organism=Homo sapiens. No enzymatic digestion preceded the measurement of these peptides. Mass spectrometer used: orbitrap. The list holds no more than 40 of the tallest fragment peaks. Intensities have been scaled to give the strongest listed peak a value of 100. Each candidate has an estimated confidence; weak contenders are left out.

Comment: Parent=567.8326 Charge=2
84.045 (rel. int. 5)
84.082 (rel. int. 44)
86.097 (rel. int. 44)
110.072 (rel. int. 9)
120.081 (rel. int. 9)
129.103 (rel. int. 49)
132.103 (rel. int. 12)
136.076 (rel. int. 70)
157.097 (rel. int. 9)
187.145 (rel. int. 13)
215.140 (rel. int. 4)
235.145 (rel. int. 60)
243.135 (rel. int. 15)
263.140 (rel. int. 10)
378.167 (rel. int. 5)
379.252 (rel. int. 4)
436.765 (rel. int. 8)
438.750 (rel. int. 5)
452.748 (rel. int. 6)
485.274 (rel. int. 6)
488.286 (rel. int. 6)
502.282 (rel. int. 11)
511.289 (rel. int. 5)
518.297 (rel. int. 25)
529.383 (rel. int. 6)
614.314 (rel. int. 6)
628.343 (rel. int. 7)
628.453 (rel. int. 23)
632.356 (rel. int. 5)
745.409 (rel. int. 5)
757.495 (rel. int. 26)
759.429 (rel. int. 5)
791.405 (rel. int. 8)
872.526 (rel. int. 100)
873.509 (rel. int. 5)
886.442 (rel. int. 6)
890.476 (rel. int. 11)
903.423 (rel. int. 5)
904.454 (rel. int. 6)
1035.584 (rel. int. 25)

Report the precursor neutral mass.
M = (m/z − 1.00728) × 2 = 1133.651 Da.

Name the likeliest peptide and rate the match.
VYDEVRKLI
Confidence: confident, 99%
Not ruled out: none found

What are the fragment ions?
872.526 = y7 | 136.076 = imm(Y) | 235.145 = a2 | 84.082 = imm(K-NH3) | 86.097 = imm(L/I) | 757.495 = y6 | 518.297 = y8++ | 1035.584 = y8 | 628.453 = y5 | 132.103 = y1 | 890.476 = b7 | 502.282 = b8++ | 263.140 = b2 | 436.765 = y7++ | 529.383 = y4 | 84.045 = imm(E-H2O) | 378.167 = b3 | 379.252 = y6++

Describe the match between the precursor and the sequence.
Calculation gives m/z 567.8295, hence an error of +5.4 ppm.

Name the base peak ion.
The ion y7 accounts for m/z 872.526: the last 7 residues (DEVRKLI), charge 1+.